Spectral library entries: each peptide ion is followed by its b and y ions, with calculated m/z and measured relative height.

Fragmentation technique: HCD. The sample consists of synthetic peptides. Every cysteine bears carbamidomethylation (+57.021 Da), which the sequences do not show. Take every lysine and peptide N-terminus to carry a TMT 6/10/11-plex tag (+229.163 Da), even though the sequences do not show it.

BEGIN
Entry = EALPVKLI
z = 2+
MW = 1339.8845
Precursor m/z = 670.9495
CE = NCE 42
             m/z    Rel. Int. [%]            label
==================================================
         359.213               51              b1+
         430.250              100              b2+
         543.334               78              b3+
         548.860               22             b6++
         602.444               25              y3+
         605.402                8             b7++
         640.387                8              b4+
         701.512                5              y4+
         739.455               13              b5+
         798.565               62              y5+
         911.649                8              y6+
         982.686                5              y7+
END

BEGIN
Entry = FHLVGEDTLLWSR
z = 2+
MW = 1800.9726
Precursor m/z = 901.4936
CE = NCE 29
             m/z    Rel. Int. [%]            label
==================================================
         175.119               59              y1+
         262.151                9              y2+
         377.239               87              b1+
         448.230               15              y3+
         514.298              100              b2+
         564.798               32             b8++
         621.340               10             b9++
         627.382               78              b3+
         726.450               46              b4+
         775.446               87              y6+
         783.471               13              b5+
         890.473               20              y7+
        1019.516               11              y8+
        1027.541               40              b7+
        1076.537               66              y9+
        1128.589               16              b8+
        1175.605               89             y10+
        1241.673               19              b9+
        1288.690               58             y11+
        1354.757               20             b10+
        1425.749               62             y12+
        1627.868               19             b12+
END

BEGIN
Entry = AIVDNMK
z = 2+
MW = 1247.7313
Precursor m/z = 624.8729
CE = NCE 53
             m/z    Rel. Int. [%]            label
==================================================
         301.207              100              b1+
         376.276               13              y1+
         414.291               27              b2+
         507.316                5              y2+
         513.360                5              b3+
         621.359                4              y3+
         628.387               12              b4+
         736.386                1              y4+
         742.430                2              b5+
END

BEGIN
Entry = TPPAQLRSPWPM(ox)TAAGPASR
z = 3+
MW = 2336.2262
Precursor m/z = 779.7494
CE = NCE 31
             m/z    Rel. Int. [%]            label
==================================================
         175.119               17              y1+
         331.218               83              b1+
         487.740                8            y10++
         497.306               17             b7++
         540.822               17             b8++
         629.337                8              y7+
         682.388               17            b10++
         804.432               17            b12++
         954.504                8            b16++
         955.489               17            y18++
         974.472               17             y10+
        1004.015              100            y19++
        1082.065                8            b19++
        1257.604                8             y12+
END